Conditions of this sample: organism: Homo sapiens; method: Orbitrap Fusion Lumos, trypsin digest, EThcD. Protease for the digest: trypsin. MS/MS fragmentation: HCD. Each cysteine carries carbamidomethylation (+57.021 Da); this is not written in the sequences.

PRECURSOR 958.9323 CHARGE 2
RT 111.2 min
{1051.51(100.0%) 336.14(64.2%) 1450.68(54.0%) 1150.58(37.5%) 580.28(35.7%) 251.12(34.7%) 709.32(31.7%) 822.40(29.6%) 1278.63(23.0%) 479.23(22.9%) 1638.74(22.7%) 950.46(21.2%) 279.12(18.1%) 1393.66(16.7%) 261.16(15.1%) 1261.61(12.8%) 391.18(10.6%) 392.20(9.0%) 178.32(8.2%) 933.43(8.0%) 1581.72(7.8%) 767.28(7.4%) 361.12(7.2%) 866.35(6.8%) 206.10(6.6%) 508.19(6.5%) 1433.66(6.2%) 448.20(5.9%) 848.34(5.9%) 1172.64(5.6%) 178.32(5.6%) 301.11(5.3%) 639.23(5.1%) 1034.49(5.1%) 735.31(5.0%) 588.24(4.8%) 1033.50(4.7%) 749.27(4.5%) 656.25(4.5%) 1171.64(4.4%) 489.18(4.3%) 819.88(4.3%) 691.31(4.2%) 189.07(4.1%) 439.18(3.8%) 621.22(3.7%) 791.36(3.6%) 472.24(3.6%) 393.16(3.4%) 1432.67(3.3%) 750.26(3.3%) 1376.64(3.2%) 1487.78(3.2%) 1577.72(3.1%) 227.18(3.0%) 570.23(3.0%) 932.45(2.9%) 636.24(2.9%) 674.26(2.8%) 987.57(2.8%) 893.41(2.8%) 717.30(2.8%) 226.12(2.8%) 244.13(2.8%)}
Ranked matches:
* MFGMGDQVTQLETSMNK, 99%
PTMs: none | Molecular formula: C79H129N21O28S3 | Calculated monoisotopic mass: 1915.8478 Da | Mass error: +1.2 ppm | Share of listed intensity explained: 87% | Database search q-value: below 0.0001 | Neutral mass: 1915.850 Da | Residues whose order the peaks leave open: N16-K17
Peaks accounted for:
* 189.07 = internal GM
* 244.13 = y2-17
* 251.12 = a2
* 261.16 = y2
* 279.12 = b2
* 301.11 = internal GDQ
* 336.14 = b3
* 361.12 = internal GMGD
* 392.20 = y3
* 393.16 = internal FGMG
* 472.24 = internal TQLE
* 479.23 = y4
* 580.28 = y5
* 621.22 = b6-18
* 639.23 = b6
* 691.31 = y6-18
* 709.32 = y6
* 749.27 = b7-18
* 750.26 = b7-17
* 767.28 = b7
* 791.36 = y14^2
* 819.88 = y15^2
* 822.40 = y7
* 848.34 = b8-18
* 866.35 = b8
* 893.41 = y16^2
* 932.45 = y8-18
* 933.43 = y8-17
* 950.46 = y8
* 1033.50 = y9-18
* 1034.49 = y9-17
* 1051.51 = y9
* 1150.58 = y10
* 1261.61 = y11-17
* 1278.63 = y11
* 1376.64 = y12-17
* 1393.66 = y12
* 1432.67 = y13-18
* 1433.66 = y13-17
* 1450.68 = y13
* 1581.72 = y14
* 1638.74 = y15